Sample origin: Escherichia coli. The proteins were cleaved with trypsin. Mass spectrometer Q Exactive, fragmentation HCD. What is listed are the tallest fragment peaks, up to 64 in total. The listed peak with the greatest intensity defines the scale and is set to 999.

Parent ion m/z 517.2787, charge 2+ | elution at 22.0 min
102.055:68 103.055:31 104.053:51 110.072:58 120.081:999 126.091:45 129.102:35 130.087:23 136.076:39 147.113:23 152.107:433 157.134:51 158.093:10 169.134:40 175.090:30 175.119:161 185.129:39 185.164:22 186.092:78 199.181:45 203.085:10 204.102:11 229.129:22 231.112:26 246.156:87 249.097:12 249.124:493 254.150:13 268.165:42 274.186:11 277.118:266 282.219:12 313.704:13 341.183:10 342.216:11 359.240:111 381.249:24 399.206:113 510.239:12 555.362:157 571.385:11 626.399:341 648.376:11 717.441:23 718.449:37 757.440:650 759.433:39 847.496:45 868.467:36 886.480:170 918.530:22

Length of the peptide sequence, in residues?
Length: 8 residues.

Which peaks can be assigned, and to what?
{"120.081": "imm. F", "757.440": "y6", "249.124": "a2", "626.399": "y5", "277.118": "b2", "886.480": "y7", "175.119": "y1", "555.362": "y4", "399.206": "int(MAK(cr))", "359.240": "y3", "246.156": "y2", "102.055": "imm. E", "104.053": "imm. M", "157.134": "int(IA-CO)", "268.165": "int(AK(cr))", "185.129": "int(IA)", "868.467": "y7-H2O", "175.090": "int(MA-CO)", "381.249": "int(AK(cr)I)", "229.129": "y2-NH3", "313.704": "y5^2", "342.216": "y3-NH3", "203.085": "int(MA)", "158.093": "y1-NH3"}

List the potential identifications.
{"FEMAK(cr)IAR": "confident, 99%"}

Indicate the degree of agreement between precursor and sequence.
Computed m/z 517.2786, giving +0.2 ppm error.